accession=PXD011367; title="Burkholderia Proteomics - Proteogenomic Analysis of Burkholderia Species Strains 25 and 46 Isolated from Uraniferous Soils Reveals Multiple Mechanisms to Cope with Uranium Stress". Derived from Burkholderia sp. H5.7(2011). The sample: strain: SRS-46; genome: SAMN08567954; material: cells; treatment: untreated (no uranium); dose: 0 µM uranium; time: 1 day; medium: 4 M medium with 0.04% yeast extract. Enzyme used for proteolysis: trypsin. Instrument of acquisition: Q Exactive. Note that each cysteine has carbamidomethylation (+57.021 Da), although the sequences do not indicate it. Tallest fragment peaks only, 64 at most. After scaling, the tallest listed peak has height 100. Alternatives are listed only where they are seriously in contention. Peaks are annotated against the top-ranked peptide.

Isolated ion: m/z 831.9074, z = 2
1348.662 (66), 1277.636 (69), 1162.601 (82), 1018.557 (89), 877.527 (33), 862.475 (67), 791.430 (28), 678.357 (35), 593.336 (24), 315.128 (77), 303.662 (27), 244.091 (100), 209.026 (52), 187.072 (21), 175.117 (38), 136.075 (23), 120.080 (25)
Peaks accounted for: 120.080 immonium F, 175.117 y1, 187.072 b2, 244.091 b3, 315.128 b4, 678.357 y5, 791.430 y6, 862.475 y7, 1018.557 y9, 1162.601 y11, 1277.636 y12, 1348.662 y13
Likeliest peptide: DAGAADGSGVALFNLER
Match confidence: 99%
Lower-ranked matches: none
PTMs: none; Formula: C70H111N21O26; Bond coverage: 10 of 16; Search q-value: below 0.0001; Measured neutral mass: 1661.800 Da